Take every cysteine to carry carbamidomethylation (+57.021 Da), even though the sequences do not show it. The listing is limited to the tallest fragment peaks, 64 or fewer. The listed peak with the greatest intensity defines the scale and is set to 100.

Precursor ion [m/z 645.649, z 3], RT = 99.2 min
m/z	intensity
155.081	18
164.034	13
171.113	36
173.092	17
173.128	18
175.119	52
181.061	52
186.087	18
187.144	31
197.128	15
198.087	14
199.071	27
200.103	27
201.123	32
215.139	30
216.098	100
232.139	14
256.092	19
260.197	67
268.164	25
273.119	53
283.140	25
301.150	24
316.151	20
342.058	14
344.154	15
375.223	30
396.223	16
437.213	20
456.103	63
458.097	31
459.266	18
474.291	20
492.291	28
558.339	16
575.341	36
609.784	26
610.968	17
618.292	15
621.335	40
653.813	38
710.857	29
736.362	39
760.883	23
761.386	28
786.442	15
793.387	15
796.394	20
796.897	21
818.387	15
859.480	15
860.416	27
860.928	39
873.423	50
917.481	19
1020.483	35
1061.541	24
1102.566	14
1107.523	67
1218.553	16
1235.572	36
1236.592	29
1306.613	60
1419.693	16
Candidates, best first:
1. SQGAATLAQSFHDEGFLR	almost certain
Formula: C84H127N25O28
Theoretical neutral mass: 1933.9282 Da
Intensity explained: 58%
Bond coverage: 14 of 17
Source protein: Transcription regulator, TetR family (SPO1902, Q5LS67)
Protein's organism: Ruegeria pomeroyi
Order not fixed by the main ion series: S1-Q2, G15-L17
Labelled peaks: b2 (216.098), y9 (1107.523), y11 (1306.613), b3 (273.119), y1 (175.119), y7 (873.423), y5 (621.335), y6 (736.362), y11++ (653.813), y10 (1235.572), y8 (1020.483), internal TL-CO (187.144), internal TL (215.139), y13++ 13C (761.386), y4 (492.291), b2-NH3 (199.071), internal AQ (200.103), y16++ (860.416), y10-NH3++ (609.784), internal GAAT (301.150), y13++ (760.883), y14++ 13C (796.897), y14++ (796.394), y7++ (437.213), b3-NH3 (256.092), internal QG (186.087), internal AT-H2O (155.081), internal AT (173.092), y12 (1419.693), y10-NH3 (1218.553), y10++ (618.292), internal TL-H2O (197.128), b4 (344.154), b2-H2O (198.087)

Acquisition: The study covers Alteromonas macleodii and Ruegeria pomeroyi DSS-3. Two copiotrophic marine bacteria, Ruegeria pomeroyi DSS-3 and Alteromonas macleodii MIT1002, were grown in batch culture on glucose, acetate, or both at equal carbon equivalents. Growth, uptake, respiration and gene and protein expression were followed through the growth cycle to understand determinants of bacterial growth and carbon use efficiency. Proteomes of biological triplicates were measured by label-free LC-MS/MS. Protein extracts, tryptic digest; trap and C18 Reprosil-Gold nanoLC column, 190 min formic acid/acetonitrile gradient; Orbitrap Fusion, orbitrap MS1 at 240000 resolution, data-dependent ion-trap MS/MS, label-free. Sample details: strain: DSS-3; material: cells; medium: acetate. Proteolysis: trypsin. Run on Orbitrap Fusion.